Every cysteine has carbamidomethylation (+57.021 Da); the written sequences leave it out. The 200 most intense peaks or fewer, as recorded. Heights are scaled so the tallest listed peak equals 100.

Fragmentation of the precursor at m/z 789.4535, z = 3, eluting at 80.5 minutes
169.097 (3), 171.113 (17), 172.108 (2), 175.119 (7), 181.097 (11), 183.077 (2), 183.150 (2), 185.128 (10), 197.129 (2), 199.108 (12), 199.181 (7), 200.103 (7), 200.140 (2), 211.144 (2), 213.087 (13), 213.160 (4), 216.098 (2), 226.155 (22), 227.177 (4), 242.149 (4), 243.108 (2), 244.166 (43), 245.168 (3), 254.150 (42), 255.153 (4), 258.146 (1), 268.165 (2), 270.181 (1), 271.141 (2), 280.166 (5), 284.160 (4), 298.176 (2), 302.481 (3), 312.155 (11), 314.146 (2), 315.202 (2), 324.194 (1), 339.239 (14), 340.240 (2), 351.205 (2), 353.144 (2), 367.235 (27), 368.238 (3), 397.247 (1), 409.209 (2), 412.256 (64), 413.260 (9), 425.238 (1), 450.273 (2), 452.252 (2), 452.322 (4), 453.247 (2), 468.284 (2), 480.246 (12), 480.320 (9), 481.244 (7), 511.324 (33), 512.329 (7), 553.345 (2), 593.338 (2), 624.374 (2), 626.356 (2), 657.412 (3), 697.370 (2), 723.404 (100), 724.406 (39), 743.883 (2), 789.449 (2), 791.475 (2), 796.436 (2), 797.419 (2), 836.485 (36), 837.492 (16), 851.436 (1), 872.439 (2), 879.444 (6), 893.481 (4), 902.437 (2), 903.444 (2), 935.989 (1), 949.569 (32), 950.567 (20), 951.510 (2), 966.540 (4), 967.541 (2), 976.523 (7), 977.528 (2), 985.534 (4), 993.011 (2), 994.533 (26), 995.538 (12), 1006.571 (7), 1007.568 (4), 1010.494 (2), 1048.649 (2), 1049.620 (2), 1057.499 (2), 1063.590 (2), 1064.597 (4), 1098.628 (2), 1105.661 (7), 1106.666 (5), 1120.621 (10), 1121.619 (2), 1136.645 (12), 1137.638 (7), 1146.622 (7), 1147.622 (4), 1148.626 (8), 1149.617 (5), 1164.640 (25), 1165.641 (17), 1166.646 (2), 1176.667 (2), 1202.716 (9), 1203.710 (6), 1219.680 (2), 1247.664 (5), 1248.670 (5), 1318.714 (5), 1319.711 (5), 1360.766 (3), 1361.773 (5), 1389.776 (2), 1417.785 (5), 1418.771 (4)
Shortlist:
1. GLPTVVRAPDGTPGVIIPDVPAPK (99%)
Calculated mass: 2365.3369 Da; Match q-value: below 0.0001; Precursor neutral mass: 2365.339 Da; Residues whose order the peaks leave open: G1-L2, T4-V5, V6-D10, P23-K24
Marked peaks:
y2	244.166
y3	315.202
y4	412.256
y5	511.324
y6	626.356
y7	723.404
y8	836.485
y9	949.569
y10	1048.649
y11	1105.661
y12	1202.716
y22++	1098.628
b2	171.113
b3	268.165
b5	468.284
b10	1006.571
b11	1063.590
b12	1164.640
b14	1318.714
b15	1417.785
y2-H2O	226.155
y3-NH3	298.176
b4-H2O	351.205
b5-H2O	450.273
b12-H2O	1146.622
a12	1136.645
prec+++	789.449
AP internal	169.097
PT-H2O internal	181.097
LP-CO internal	183.150
VP internal	197.129
PT internal	199.108
II-CO internal	199.181
LP internal	211.144
PD internal	213.087
VI internal	213.160
II internal	227.177
PGV internal	254.150
GVI internal	270.181
PDV internal	312.155
PGVI internal	367.235
PTVV internal	397.247
PDVP internal	409.209
IPDV internal	425.238
PDVPA internal	480.246
PGVII internal	480.320
PTVVR internal	553.345
y2 iso1	245.168
PGV internal iso1	255.153
PGVI internal iso1	368.238
y4 iso1	413.260
PDVPA internal iso1	481.244
y5 iso1	512.329
y7 iso1	724.406
y8 iso1	837.492
y9 iso1	950.567
b10 iso1	1007.568
y11 iso1	1106.666
b12-H2O iso1	1147.622
b12 iso1	1165.641
b12 iso2	1166.646
y12 iso1	1203.710
b14 iso1	1319.711

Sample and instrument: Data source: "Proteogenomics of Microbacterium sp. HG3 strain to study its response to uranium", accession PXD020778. The biological material was derived from Microbacterium sp. Recorded for this sample: strain: HG3. Proteolysis: trypsin. Instrument for these spectra: Q Exactive HF.